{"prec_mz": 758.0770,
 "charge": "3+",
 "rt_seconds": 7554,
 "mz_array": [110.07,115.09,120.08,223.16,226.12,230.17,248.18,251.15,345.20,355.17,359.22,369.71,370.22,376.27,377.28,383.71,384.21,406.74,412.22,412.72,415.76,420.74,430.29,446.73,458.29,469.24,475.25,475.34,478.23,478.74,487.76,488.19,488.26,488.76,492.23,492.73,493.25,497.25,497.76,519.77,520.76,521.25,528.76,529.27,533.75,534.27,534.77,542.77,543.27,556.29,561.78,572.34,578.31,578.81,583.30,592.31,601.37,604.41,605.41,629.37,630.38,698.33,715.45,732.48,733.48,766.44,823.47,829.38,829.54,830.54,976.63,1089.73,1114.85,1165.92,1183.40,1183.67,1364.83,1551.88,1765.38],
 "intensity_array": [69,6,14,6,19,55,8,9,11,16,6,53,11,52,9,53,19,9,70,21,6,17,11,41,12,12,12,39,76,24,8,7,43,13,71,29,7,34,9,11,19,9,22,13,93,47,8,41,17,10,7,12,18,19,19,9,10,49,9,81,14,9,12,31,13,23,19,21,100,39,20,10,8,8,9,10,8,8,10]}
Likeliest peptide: [+229.1629]-EVGGGHGC[+57.0215]TVLFPQEVK[+229.1629]
Confidence: firm, 99%
Modified residues: a TMT 6/10/11-plex tag on the N-terminus, carbamidomethylation on C8 and a TMT 6/10/11-plex tag on K17; Formula: C95[13C]8H164N24[15N]2O29S; Intensity explained: 57%; Cleavages seen: 15 of 16; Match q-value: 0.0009; Protein match: Protein lin-28 homolog B (Lin28b, Q45KJ6); Order taken from the database: none
Peak annotations: 110.07 imm(H); 120.08 imm(F); 359.22 b1; 376.27 y1; 377.28 y1 isotope; 383.71 b6++; 412.22 b7++; 430.29 a2; 458.29 b2; 475.34 y2; 488.76 y6++; 492.23 b8++; 497.25 b3-H2O; 533.75 b9-H2O++; 542.77 b9++; 561.78 y13-H2O+++; 572.34 b4; 583.30 b10-H2O++; 592.31 b10++; 601.37 a5; 604.41 y3; 605.41 y3 isotope; 629.37 b5; 630.38 b5 isotope; 715.45 y4-NH3; 732.48 y4; 733.48 y4 isotope; 766.44 b6; 823.47 b7; 829.54 y5; 830.54 y5 isotope; 976.63 y6; 1089.73 y7; 1183.67 b10

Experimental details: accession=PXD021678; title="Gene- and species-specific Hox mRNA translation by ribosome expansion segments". Sampled organism(s): Mus musculus. The protease here was trypsin. Instrument: LTQ Orbitrap Elite; fragmentation: HCD. Fragment m/z values are accurate only to about 0.5.